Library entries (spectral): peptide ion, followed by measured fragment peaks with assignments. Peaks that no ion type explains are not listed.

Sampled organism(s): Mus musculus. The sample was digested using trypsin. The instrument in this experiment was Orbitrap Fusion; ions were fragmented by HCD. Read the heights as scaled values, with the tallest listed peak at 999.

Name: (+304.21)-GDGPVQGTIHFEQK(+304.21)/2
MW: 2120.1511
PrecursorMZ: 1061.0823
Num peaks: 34
110.071 63 imm(H)
305.216 205 cleaved tag
362.238 132 b1
451.322 391 y1
477.264 891 b2
534.285 218 b3
562.354 118 y2-NH3
579.380 357 y2
633.844 183 b10 2+
702.413 212 a5
708.422 376 y3
730.408 494 b5
822.958 281 y12 2+
835.926 84 b13 2+
855.491 571 y4
858.466 351 b6
915.489 159 b7
992.551 999 y5
998.529 163 b8-H2O
1016.537 449 b8
1052.079 287 precursor-H2O 2+
1101.624 117 a9
1105.637 171 y6
1111.611 134 b9-H2O
1129.620 375 b9
1206.679 147 y7
1263.703 392 y8
1266.678 308 b10
1374.746 121 y9-NH3
1391.751 186 y9
1413.740 142 b11
1542.797 161 b12
1644.903 531 y12
1670.846 111 b13
Match probability: 0.99

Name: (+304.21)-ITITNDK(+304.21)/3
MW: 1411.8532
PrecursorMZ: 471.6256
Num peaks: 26
187.144 42 internal TI-CO
197.128 21 internal TI-H2O
198.088 33 internal TN-H2O
202.083 28 internal ND-CO
215.139 17 internal TI
216.098 61 internal TN
226.164 22 y1 2+
230.078 19 internal ND
305.215 356 cleaved tag
331.125 29 internal TND
390.305 213 a1
418.300 625 b1
451.322 450 y1
491.353 63 a2
501.337 384 b2-H2O
519.348 999 b2
566.349 305 y2
604.437 108 a3
614.421 116 b3-H2O
632.432 226 b3
663.365 141 y3-NH3
680.392 165 y3
715.469 75 b4-H2O
733.479 48 b4
764.412 61 y4-NH3
781.440 62 y4
Match probability: 0.99

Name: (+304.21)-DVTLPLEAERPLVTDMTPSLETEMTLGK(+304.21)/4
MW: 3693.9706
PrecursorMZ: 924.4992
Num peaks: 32
104.053 35 imm(M)
167.081 68 internal PS-H2O
185.092 58 internal PS
203.104 34 internal ET-CO
231.098 86 internal ET
280.166 70 internal PSL-H2O
298.177 63 internal PSL
305.214 40 cleaved tag
420.242 91 b1
427.220 131 internal PSLE
451.321 198 y1
508.343 999 y2
528.266 37 internal PSLET
620.359 61 b3
621.427 230 y3
657.308 53 internal PSLETE
714.905 103 b10 2+
722.475 171 y4
733.444 197 b4
853.517 102 y5
869.507 160 b13 2+
920.037 63 b14 2+
977.546 400 b15 2+
1043.067 209 b16 2+
1084.588 198 b17-H2O 2+
1093.590 628 b17 2+
1094.092 975 b17 2+ isotope
1185.630 93 b19 2+
1186.136 197 b19 2+ isotope
1233.180 56 b20-H2O 2+
1242.178 67 b20 2+
1306.698 89 b21 2+
Match probability: 0.99

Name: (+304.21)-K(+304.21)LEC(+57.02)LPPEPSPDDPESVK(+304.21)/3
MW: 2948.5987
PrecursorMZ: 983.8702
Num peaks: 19
305.214 196 cleaved tag
324.156 367 internal PPE
328.115 203 internal PDD
451.322 695 y1
570.342 684 b4 2+
626.887 515 b5 2+
637.423 159 y3
766.459 137 y4
788.457 232 b8 2+
849.434 461 y13 2+
863.520 999 y5
978.547 200 y6
979.646 142 b3
1111.684 207 a4
1139.679 411 b4
1224.768 213 a5
1252.763 343 b5
1374.705 341 y10
1810.938 281 y14
Match probability: 0.99